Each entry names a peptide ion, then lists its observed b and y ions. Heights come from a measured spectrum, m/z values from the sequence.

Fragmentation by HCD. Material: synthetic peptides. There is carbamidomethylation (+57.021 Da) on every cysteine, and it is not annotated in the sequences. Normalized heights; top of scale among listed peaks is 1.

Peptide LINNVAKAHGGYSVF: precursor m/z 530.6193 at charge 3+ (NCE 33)
166.086 (1.00) y1
227.175 (0.14) b2
265.155 (0.03) y2
341.218 (0.06) b3
455.261 (0.06) b4
481.283 (0.02) b9++
509.793 (0.02) b10++
538.304 (0.06) b11++
554.330 (0.08) b5
619.836 (0.07) b12++
625.367 (0.01) b6
663.352 (0.12) b13++
712.886 (0.02) b14++
824.499 (0.02) b8

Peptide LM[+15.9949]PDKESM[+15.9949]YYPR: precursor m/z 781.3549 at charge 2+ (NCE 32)
175.119 (0.07) y1
261.127 (0.26) b2
272.172 (0.18) y2
435.235 (0.05) y3
545.255 (0.14) y8++
598.298 (0.05) y4
602.769 (0.08) y9++
651.295 (1.00) y10++
724.813 (0.10) y11++
745.334 (0.03) y5
832.366 (0.17) y6
961.408 (0.18) y7
1089.503 (0.12) y8
1204.530 (0.05) y9
1301.583 (0.54) y10

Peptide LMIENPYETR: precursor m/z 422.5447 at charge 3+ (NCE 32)
175.119 (0.39) y1
245.132 (0.92) b2
333.166 (0.50) y5++
405.209 (1.00) y3
568.273 (0.41) y4
665.325 (0.34) y5

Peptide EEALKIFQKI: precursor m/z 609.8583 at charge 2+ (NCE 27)
132.102 (0.10) y1
259.092 (0.63) b2
260.197 (1.00) y2
330.130 (0.71) b3
388.255 (0.16) y3
388.755 (0.08) y6++
443.214 (0.26) b4
445.297 (0.07) y7++
480.816 (0.57) y8++
535.324 (0.48) y4
544.311 (0.66) b9++
545.337 (0.30) y9++
571.309 (0.13) b5
648.408 (0.56) y5
684.393 (0.44) b6
776.503 (0.80) y6
831.461 (0.30) b7
889.587 (0.35) y7
959.520 (0.65) b8
960.624 (0.63) y8
1087.615 (0.11) b9

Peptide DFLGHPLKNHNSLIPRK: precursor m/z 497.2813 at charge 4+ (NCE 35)
147.113 (0.19) y1
200.637 (0.04) y3++
263.103 (0.35) b2
303.214 (0.01) y2
357.237 (0.01) y6++
376.187 (0.01) b3
400.267 (0.55) y3
414.259 (0.05) y7++
472.953 (0.10) y12+++
482.788 (0.08) y8++
518.639 (0.19) y13+++
537.646 (0.18) y14+++
539.809 (0.08) y9++
575.341 (0.50) y15+++
580.304 (0.02) b10++
603.857 (0.11) y10++
624.364 (0.05) y16+++
626.435 (0.12) y5
660.399 (0.08) y11++
708.925 (1.00) y12++
713.467 (0.19) y6
777.455 (0.01) y13++
805.966 (0.02) y14++
827.510 (0.12) y7
964.569 (0.04) y8
1078.612 (0.03) y9
1206.707 (0.01) y10